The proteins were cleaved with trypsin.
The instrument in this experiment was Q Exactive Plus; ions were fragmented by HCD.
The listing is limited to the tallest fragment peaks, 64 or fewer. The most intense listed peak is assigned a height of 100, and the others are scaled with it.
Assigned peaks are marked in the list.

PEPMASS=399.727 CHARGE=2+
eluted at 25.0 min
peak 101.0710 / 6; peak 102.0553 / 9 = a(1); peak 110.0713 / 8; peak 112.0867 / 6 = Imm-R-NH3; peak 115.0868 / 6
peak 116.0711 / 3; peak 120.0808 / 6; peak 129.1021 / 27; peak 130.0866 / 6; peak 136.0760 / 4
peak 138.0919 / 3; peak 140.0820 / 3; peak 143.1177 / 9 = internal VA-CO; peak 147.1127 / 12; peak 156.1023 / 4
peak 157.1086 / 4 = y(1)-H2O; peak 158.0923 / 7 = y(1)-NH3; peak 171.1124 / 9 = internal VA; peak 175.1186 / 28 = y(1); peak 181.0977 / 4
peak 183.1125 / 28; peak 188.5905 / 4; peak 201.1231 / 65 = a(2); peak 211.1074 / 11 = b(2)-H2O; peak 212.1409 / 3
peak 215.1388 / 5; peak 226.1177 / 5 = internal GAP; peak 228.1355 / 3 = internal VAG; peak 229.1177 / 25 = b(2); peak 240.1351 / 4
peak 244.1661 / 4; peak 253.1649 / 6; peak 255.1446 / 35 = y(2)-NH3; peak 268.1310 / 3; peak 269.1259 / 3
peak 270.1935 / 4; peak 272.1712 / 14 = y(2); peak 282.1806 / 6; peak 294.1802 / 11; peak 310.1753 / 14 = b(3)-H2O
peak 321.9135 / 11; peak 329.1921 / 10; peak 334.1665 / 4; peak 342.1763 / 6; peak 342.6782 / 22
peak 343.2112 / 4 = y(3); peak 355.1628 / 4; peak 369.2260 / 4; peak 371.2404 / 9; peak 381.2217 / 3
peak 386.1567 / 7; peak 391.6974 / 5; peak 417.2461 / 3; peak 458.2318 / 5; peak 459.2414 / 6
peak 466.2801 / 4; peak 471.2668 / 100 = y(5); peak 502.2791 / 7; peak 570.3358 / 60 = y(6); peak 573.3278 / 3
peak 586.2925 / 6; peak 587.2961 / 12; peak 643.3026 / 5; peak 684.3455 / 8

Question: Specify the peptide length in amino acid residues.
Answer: The peptide is 8 residues long.

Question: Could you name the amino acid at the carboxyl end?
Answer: That is arginine (R).

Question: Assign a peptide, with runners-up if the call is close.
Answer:
  EVVAGAPR	0.98

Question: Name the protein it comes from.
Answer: Protein Wiz (WIZ, O95785), residues 940 to 947.

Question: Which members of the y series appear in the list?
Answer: y1, y2, y3, y5 and y6.

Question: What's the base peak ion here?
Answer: mz=471.2668; ion=y(5); description=the last 5 residues (AGAPR), charge 1+

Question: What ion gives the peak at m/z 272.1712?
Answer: Assignment for m/z 272.1712: y(2), i.e. the last 2 residues (PR), charge 1+.